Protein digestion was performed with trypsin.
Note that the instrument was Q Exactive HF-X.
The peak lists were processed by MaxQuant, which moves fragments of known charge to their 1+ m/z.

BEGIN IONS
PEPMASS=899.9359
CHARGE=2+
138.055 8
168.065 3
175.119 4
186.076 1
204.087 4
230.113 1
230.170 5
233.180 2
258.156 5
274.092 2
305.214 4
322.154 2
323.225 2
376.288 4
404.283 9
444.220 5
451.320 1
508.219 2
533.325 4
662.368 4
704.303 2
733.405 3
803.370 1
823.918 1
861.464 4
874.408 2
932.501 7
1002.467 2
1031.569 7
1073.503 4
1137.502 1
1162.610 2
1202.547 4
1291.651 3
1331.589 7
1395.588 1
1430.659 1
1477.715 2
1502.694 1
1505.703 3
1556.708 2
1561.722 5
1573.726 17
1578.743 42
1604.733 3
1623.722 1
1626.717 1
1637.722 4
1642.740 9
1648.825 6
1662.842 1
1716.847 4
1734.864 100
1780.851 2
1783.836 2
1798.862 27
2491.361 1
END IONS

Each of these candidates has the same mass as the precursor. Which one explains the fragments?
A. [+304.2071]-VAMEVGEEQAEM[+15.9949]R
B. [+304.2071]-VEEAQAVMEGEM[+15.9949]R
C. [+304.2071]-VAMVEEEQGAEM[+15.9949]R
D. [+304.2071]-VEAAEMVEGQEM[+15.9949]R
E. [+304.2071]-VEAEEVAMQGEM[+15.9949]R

(B)
Match counts for b and y ions: 5 for A, 15 for B, 5 for C, 6 for D and 9 for E.

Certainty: 99%
Peak labels: y1 (175.119), y2-CH4SO (258.156), intact tag (305.214), y2 (322.154), a1 (376.288), b1 (404.283), y4-CH4SO (444.220), y4 (508.219), b2 (533.325), b3 (662.368), y6-CH4SO (704.303), b4 (733.405), y7-CH4SO (803.370), b5 (861.464), y8-CH4SO (874.408), b6 (932.501), y9-CH4SO (1002.467), b7 (1031.569), y10-CH4SO (1073.503), y10 (1137.502), b8 (1162.610), y11-CH4SO (1202.547), b9 (1291.651), y12-CH4SO (1331.589), y12 (1395.588), b11 (1477.715), p (1798.862)